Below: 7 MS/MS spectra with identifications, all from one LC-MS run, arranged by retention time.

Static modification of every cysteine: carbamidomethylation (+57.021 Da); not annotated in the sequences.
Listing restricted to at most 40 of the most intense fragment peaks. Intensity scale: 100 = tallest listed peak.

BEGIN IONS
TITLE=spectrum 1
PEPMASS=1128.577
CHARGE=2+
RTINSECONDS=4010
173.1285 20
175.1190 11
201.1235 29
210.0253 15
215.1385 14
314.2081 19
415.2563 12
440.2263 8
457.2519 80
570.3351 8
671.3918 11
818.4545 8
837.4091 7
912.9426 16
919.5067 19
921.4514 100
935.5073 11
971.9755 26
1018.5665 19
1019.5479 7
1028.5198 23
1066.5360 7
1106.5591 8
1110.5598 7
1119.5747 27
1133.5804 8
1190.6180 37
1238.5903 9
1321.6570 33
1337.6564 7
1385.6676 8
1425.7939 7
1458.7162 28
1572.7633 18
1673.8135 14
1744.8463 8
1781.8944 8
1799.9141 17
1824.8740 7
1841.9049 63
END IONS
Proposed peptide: TVLTPATNHMGN[Deamidated]VTFTIPANR
How sure: high, 99%
Bonds covered: 16 of 20 | From protein: Complement C3 (C3, P01024) | Measured neutral mass: 2255.139 Da | Residues the ladder does not order: T1-V2, G11-N12, P18-N20
Assigned peaks: a2 (173.1285) | y1 (175.1190) | b2 (201.1235) | int LT (215.1385) | b3 (314.2081) | b4 (415.2563) | y4-17 (440.2263) | y4 (457.2519) | y5 (570.3351) | y6 (671.3918) | y7 (818.4545) | y15^2 (837.4091) | y17-17^2 (912.9426) | y8 (919.5067) | y17^2 (921.4514) | b9 (935.5073) | y18^2 (971.9755) | y9 (1018.5665) | y19^2 (1028.5198) | b10 (1066.5360) | precursor-18^2 (1119.5747) | y11 (1190.6180) | b12 (1238.5903) | y12 (1321.6570) | b13 (1337.6564) | y13 (1458.7162) | y14 (1572.7633) | y15 (1673.8135) | y16 (1744.8463) | b17-18 (1781.8944) | b17 (1799.9141) | y17-17 (1824.8740) | y17 (1841.9049)

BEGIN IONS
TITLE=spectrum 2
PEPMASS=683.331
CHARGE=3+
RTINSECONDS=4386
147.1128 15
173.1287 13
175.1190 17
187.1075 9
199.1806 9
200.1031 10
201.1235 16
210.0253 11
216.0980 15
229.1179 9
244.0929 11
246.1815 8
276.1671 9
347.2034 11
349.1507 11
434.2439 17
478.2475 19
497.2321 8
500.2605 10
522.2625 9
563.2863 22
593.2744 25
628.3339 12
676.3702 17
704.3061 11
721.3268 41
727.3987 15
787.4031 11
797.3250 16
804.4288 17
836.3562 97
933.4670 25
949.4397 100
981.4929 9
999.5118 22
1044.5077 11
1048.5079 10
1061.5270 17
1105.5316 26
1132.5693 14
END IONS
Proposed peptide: LSLQDAVSQGVIDQDMATR selected as M+1
How sure: fairly high, 85%
Competing matches: anything else - very low, 15%
Bonds covered: 13 of 18 | From protein: Desmoplakin (DSP, P15924) | Measured neutral mass: 2046.971 Da (M+1 peak) | Residues the ladder does not order: L1-S2, L3-A6, S8-Q9
Assigned peaks: a2 (173.1287) | y1 (175.1190) | int VS (187.1075) | b2 (201.1235) | int SQ (216.0980) | int ID (229.1179) | int QD (244.0929) | y2 (276.1671) | y3 (347.2034) | y4 (478.2475) | y5 (593.2744) | b6 (628.3339) | y6-17 (704.3061) | y6 (721.3268) | b7 (727.3987) | y7 (836.3562) | y8 (949.4397) | b10-18 (981.4929) | b10 (999.5118) | y9 (1048.5079) | y10 (1105.5316)

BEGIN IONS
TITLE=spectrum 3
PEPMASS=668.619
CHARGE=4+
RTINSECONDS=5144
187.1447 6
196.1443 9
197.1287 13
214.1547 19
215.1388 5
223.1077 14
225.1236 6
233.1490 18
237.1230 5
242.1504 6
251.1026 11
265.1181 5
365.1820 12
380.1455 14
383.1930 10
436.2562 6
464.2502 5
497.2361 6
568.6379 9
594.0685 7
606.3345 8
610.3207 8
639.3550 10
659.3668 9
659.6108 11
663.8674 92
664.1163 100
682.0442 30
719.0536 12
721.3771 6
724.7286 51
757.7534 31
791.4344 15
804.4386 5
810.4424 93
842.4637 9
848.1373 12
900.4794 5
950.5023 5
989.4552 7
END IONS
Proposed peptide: QLGTVQQVISERVTQLTREELSR selected as M+1
How sure: fairly high, 90%
Bonds covered: 9 of 22 | From protein: Collagen alpha-3(VI) chain (COL6A3, P12111) | Measured neutral mass: 2670.447 Da (M+1 peak) | Residues the ladder does not order: S10-R23
Assigned peaks: int LT-28 (187.1447) | int LT-18 (197.1287) | a2 (214.1547) | int LT (215.1388) | b2-17 (225.1236) | b2 (242.1504) | b4-17 (383.1930) | y14^3 (568.6379) | y15^3 (606.3345) | b6-17 (610.3207) | y16^3 (639.3550) | precursor-18^4 (663.8674) | precursor-17^4 (664.1163) | y17^3 (682.0442) | y18^3 (724.7286) | y19^3 (757.7534) | y20^3 (791.4344) | y21^3 (810.4424) | y22^3 (848.1373) | y15-17^2 (900.4794)

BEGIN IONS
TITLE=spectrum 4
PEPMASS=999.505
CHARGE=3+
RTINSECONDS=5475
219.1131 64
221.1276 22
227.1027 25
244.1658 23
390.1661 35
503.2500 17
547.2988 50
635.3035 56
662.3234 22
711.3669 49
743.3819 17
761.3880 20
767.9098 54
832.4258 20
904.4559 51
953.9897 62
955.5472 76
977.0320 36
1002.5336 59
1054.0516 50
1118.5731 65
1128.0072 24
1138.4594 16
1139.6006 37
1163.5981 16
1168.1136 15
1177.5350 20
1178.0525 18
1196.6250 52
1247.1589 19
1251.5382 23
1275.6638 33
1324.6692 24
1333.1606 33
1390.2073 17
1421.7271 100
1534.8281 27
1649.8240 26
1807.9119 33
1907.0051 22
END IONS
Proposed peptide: AFIN[Deamidated]GTGVETVVSADLPNAHGLAVDWVSR
How sure: high, 99%
Bonds covered: 20 of 28 | From protein: Prolow-density lipoprotein receptor-related protein 1 (LRP1, Q07954) | Measured neutral mass: 2995.493 Da | Residues the ladder does not order: A1-F2, T10-V11, S13-A14, N18-A19, G21-L22, W26-R29
Assigned peaks: b2 (219.1131) | y4 (547.2988) | b7 (662.3234) | y13^2 (711.3669) | b8-18 (743.3819) | b8 (761.3880) | y14^2 (767.9098) | y7 (832.4258) | y17^2 (904.4559) | y18^2 (953.9897) | y9 (1002.5336) | y20^2 (1054.0516) | b23^2 (1118.5731) | y10 (1139.6006) | b24^2 (1168.1136) | y23^2 (1196.6250) | y24^2 (1247.1589) | y25^2 (1275.6638) | y12 (1324.6692) | y26^2 (1333.1606) | y13 (1421.7271) | y14 (1534.8281) | y15 (1649.8240) | y17 (1807.9119) | y18 (1907.0051)

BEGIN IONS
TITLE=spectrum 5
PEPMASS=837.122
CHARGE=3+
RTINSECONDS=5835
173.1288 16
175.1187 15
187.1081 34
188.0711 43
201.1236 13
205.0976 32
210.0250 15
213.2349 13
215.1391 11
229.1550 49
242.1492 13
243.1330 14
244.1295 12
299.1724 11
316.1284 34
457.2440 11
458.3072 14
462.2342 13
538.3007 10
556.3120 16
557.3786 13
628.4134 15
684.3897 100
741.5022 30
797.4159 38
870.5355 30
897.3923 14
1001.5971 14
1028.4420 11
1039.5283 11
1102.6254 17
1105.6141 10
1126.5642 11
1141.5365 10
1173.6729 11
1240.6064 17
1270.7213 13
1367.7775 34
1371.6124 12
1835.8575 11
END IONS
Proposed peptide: SIQQVLQTQDPPATMELAVAVLR selected as M+1
How sure: fairly high, 90%
Bonds covered: 14 of 22 | From protein: Proline-, glutamic acid- and leucine-rich protein 1 (PELP1, Q8IZL8) | Measured neutral mass: 2508.344 Da (M+1 peak) | Residues the ladder does not order: S1-I2, L6-D10, A20-L22
Assigned peaks: a2 (173.1288) | y1 (175.1187) | b2 (201.1236) | int EL-28 (215.1391) | int IQ (242.1492) | int EL (243.1330) | b4 (457.2440) | y4 (458.3072) | b5-18 (538.3007) | b5 (556.3120) | y5 (557.3786) | y6 (628.4134) | y13^2 (684.3897) | y7 (741.5022) | y15-17^2 (797.4159) | y8 (870.5355) | y9 (1001.5971) | y10 (1102.6254) | y11 (1173.6729) | y12 (1270.7213) | y13 (1367.7775)

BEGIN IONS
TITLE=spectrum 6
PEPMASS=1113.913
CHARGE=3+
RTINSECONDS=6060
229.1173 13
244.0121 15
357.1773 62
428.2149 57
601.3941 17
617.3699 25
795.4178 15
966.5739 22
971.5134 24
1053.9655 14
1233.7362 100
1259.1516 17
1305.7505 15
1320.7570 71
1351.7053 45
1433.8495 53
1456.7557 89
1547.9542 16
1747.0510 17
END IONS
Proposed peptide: DLQAPLGQSFSCSN[Deamidated]SSIILSPAVHLDLLSLR
How sure: fairly high, 85%
Competing matches: DLQAPLGQ[Deamidated]SFSCSNSSIILSPAVHLDLLSLR - very low, 5%
Localization is not certain.
Bonds covered: 11 of 30 | From protein: Macrosialin (CD68, P34810) | Measured neutral mass: 3338.717 Da | Residues the ladder does not order: D1-L2, P5-L6, G7-Q8, S9-S15, S16-I18, P21-V23, H24-D26, L27-R31
Assigned peaks (top candidate): b2 (229.1173) | b3 (357.1773) | b4 (428.2149) | y5 (601.3941) | y11^2 (617.3699) | y8 (966.5739) | y11 (1233.7362) | y23^2 (1259.1516) | y12 (1320.7570) | y25^2 (1351.7053) | y13 (1433.8495) | y27^2 (1456.7557) | y16 (1747.0510)

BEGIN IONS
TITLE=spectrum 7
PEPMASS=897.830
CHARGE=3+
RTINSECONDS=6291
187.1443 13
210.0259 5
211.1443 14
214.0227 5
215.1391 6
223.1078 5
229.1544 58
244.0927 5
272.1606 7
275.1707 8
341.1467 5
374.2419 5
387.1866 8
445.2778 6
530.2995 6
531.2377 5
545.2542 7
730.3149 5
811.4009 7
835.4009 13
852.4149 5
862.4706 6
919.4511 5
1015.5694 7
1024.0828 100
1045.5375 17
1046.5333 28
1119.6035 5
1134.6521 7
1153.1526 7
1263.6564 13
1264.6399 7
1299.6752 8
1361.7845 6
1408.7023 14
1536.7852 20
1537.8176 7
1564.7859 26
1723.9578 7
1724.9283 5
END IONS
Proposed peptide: TAVDSGIPLLTNFQVTKLFAEAVQK selected as M+1
How sure: fairly high, 90%
Bonds covered: 10 of 24 | From protein: Carbamoyl-phosphate synthase [ammonia], mitochondrial (CPS1, P31327) | Measured neutral mass: 2690.468 Da (M+1 peak) | Residues the ladder does not order: T1-V3, S5-G6, P8-L10, T11-F13, Q14-V15, T16-E21, Q24-K25
Assigned peaks: b3 (272.1606) | y2 (275.1707) | y3 (374.2419) | b4 (387.1866) | y4 (445.2778) | b6 (531.2377) | y15^2 (862.4706) | y18-17^2 (1015.5694) | y18^2 (1024.0828) | y10 (1134.6521) | y12 (1361.7845) | y15 (1723.9578)

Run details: Sampled organism(s): Homo sapiens. Proteins were proteolysed with trypsin. MS/MS fragmentation: HCD.